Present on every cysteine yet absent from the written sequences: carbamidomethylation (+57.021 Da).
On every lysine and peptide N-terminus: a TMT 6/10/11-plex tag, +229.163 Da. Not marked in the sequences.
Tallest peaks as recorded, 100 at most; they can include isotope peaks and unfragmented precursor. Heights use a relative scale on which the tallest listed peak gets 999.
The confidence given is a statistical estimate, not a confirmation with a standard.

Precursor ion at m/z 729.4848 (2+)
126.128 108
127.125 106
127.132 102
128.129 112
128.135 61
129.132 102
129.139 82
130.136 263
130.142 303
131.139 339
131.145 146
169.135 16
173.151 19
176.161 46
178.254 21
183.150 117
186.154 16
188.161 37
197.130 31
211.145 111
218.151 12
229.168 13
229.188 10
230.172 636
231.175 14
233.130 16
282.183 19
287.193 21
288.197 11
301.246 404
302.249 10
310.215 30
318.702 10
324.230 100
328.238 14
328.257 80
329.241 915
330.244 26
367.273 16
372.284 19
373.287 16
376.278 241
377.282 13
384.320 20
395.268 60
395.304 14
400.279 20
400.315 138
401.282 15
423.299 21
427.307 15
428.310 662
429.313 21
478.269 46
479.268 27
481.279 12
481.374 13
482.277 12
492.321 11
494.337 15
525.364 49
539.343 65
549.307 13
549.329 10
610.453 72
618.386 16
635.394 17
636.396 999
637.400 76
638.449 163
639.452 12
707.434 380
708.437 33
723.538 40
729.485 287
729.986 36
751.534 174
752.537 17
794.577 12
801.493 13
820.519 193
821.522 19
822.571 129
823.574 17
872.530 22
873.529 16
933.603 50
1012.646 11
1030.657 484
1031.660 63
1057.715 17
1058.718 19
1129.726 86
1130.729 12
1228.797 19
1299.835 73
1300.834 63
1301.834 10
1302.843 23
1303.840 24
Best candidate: VVPILAPYK
Confidence in the match: 99%
Formula: C66[13C]8H122N12[15N]2O15; Mass error: +8.7 ppm; Intensity explained: 90%; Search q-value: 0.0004; Protein's organism: Desulfitobacterium hafniense; Neutral mass: 1456.955 Da; Order taken from the database: none
Ion assignments:
376.278	y1+
539.343	y2+
636.396	y3+
707.434	y4+
820.519	y5+
933.603	y6+
1030.657	y7+
1129.726	y8+
329.241	b1+
428.310	b2+
525.364	b3+
638.449	b4+
751.534	b5+
822.571	b6+
618.386	y3-H2O+
301.246	a1+
400.315	a2+
610.453	a4+
723.538	a5+
794.577	a6+
729.485	parent++
169.135	internal VP-CO
183.150	internal PI-CO
197.130	internal VP
211.145	internal PI
282.183	internal LAP
310.215	internal VPI
324.230	internal PIL
395.268	internal PILA
423.299	internal VPIL
492.321	internal PILAP
230.172	intact tag
126.128	reporter ion
127.125	reporter ion
127.132	reporter ion
128.129	reporter ion
128.135	reporter ion
129.132	reporter ion
129.139	reporter ion
130.136	reporter ion
130.142	reporter ion
131.139	reporter ion
131.145	reporter ion
231.175	intact tag M+1
302.249	a1+ M+1
330.244	b1+ M+1
377.282	y1+ M+1
429.313	b2+ M+1
637.400	y3+ M+1
639.452	b4+ M+1
708.437	y4+ M+1
729.986	parent++ M+1
752.537	b5+ M+1
821.522	y5+ M+1
823.574	b6+ M+1
1031.660	y7+ M+1
1130.729	y8+ M+1

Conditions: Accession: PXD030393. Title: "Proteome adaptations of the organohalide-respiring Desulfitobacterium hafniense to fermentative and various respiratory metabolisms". The sample derives from Desulfitobacterium hafniense DCB-2. Experimental condition: strain: DCB-2; material: cells; extract: OFF-Gel peptide fraction; fraction: 12. The peptides come from proteins digested with trypsin. Acquisition: HCD on Orbitrap Fusion Lumos.